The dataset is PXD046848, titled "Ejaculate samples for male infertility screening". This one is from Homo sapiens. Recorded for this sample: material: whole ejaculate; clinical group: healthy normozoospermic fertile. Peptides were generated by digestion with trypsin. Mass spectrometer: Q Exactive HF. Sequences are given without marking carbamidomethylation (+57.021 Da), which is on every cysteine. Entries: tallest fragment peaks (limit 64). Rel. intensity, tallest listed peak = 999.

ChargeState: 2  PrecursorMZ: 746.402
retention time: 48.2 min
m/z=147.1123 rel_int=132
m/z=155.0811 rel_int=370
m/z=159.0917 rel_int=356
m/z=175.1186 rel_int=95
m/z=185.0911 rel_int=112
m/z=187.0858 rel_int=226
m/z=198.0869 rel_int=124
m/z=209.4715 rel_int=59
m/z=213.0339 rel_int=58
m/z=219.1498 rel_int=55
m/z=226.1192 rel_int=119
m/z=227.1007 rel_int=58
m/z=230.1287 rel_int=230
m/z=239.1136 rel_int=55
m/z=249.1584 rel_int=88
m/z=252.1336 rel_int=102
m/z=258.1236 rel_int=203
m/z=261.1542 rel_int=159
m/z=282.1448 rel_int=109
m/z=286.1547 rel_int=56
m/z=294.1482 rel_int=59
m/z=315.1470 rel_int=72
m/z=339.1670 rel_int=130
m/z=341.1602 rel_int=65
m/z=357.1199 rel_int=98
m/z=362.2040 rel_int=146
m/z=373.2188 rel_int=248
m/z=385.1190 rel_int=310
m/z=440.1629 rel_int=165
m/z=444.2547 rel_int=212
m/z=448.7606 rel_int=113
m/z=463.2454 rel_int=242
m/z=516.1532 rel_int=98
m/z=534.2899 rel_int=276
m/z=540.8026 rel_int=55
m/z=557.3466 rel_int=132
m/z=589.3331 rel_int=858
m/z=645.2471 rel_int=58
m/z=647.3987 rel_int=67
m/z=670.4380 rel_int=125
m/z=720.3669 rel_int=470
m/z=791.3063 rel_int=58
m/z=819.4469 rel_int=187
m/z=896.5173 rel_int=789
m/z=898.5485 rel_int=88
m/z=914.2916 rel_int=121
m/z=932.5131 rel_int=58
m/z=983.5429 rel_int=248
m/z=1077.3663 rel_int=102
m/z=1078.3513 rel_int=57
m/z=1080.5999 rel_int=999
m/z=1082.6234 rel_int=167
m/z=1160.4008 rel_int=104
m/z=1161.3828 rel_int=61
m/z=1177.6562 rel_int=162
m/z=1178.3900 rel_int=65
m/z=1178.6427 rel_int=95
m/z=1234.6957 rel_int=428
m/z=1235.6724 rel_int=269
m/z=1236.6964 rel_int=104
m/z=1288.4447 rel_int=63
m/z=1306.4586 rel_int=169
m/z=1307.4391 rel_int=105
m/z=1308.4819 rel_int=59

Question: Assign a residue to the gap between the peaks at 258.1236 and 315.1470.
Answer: The gap comes to 57.0234. The residue that fits is glycine (G), residue mass 57.0215.

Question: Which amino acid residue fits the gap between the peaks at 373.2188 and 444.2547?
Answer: Between the peaks lies a gap of 71.0359, matching alanine (A), for which the residue mass is 71.0371.

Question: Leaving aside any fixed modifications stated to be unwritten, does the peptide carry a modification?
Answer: No, there is none to report.

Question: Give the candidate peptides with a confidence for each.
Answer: AWGPPSPELLAPTR (99%)

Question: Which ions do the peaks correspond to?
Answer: 175.12: y1; 373.22: y3; 444.25: y4; 557.35: y5; 896.52: y8; 448.76: y8++; 983.54: y9; 1080.60: y10; 540.80: y10++; 1177.66: y11; 589.33: y11++; 1234.70: y12; 258.12: b2; 315.15: b3; 230.13: a2; 155.08: internal GP; 185.09: internal PS; 227.10: internal PE; 252.13: internal GPP; 282.14: internal PPS; 339.17: internal GPPS; 341.16: internal WGP; 159.09: imm. W

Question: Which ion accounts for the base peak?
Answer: That peak, m/z 1080.5999, is y10: the last 10 residues (PSPELLAPTR), charge 1+.